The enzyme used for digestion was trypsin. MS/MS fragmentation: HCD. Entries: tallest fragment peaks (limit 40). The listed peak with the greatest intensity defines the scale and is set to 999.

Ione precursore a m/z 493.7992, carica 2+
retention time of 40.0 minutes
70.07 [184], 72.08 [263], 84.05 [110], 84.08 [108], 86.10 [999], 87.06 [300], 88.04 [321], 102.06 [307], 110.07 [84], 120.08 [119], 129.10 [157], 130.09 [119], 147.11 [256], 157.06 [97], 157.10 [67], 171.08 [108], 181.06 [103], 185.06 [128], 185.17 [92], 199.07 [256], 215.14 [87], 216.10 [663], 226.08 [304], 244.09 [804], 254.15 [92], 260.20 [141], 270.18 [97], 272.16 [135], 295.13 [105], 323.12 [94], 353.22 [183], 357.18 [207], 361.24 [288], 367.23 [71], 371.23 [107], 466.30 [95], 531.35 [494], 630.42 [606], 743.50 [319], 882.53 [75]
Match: NEIVGITIK
Certainty: near certain, 99%
Elemental formula: C44H79N11O14
Theoretical neutral mass: 985.5808 Da
Matched intensity: 77%
Bonds covered: 6 of 8
Neutral mass: 985.584 Da
Residues the ladder does not order: N1-E2, G5-I6
Fragment assignments:
- 72.08: V immonium
- 84.05: E-H2O immonium
- 84.08: K-NH3 immonium
- 86.10: L/I immonium
- 87.06: a1
- 102.06: E immonium
- 129.10: y1-H2O
- 130.09: y1-NH3
- 147.11: y1
- 157.10: internal-VG
- 215.14: internal-IT
- 216.10: a2
- 226.08: b2-H2O
- 244.09: b2
- 254.15: internal-GIT-H2O
- 260.20: y2
- 270.18: internal-IVG
- 272.16: internal-GIT
- 357.18: b3
- 361.24: y3
- 371.23: internal-VGIT
- 531.35: y5
- 630.42: y6
- 743.50: y7